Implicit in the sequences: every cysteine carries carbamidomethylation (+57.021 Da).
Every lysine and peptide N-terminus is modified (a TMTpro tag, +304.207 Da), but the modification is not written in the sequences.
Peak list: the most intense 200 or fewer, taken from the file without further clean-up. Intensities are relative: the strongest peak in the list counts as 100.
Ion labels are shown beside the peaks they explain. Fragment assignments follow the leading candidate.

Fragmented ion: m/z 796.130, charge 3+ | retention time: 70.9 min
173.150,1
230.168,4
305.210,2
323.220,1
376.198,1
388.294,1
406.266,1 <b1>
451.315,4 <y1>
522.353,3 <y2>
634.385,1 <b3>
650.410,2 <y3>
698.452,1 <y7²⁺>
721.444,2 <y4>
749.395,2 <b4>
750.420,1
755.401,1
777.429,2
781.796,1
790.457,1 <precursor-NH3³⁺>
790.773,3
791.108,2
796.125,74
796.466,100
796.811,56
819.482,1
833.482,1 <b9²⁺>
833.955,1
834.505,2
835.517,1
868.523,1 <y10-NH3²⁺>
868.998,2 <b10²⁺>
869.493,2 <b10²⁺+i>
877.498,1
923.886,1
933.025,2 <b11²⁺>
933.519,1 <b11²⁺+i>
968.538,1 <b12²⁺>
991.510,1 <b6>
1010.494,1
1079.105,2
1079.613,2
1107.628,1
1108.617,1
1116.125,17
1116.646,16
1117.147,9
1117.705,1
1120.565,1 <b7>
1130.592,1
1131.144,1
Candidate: TIDDLEEKLAQAK
Confidence: high, 99%
Chemical formula: C87[13C]21H183N19[15N]6O33 | Calculated monoisotopic mass: 2385.3937 Da | Intensity explained: 9% | Bonds covered: 9 of 12 | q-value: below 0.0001 | Stretches of unproven order: I2-D3, L5-E6, K8-L9

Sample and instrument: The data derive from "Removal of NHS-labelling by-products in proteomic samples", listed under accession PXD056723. The study covers Homo sapiens and Bos taurus. Cleavage enzyme: trypsin. MS2 spectra: HCD, acquired on Orbitrap Ascend.